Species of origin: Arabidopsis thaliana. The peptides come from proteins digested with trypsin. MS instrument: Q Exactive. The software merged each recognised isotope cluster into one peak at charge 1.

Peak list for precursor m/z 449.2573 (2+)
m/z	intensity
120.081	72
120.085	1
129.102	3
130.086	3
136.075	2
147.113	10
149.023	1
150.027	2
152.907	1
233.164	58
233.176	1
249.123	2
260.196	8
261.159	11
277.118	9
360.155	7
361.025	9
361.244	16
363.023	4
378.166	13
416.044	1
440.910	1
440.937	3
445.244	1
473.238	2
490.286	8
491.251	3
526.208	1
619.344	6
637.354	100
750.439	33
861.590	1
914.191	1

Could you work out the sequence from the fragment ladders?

In neutral form, the 2+ precursor at m/z 449.2573 has a mass of 896.500 Da.

The y ladder begins at 19.018 (water plus a proton) and is read from the C-terminus:
y1 147.113: +128.095 = K
y2 260.196: +113.083 = L/I
y3 361.244: +101.048 = T
y4 490.286: +129.042 = E
y5 637.354: +147.068 = F
y6 750.439: +113.085 = L/I
Intact peptide (MH+) less the final y ion: 147.07 = F

The peptide comes out as FLFETLK, calculated mass 896.501 Da. Note that the steps do not separate L from I.

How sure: firm
Interpreted peaks:
- 147.11: y1
- 260.20: y2
- 361.24: y3
- 490.29: y4
- 637.35: y5
- 750.44: y6
- 261.16: b2
- 129.10: y1-H2O
- 130.09: y1-NH3
- 619.34: y5-H2O
- 233.16: a2
- 249.12: int. FE-CO
- 277.12: int. FE
- 360.16: int. FET-H2O
- 378.17: int. FET
- 491.25: int. LFET
- 120.08: immonium F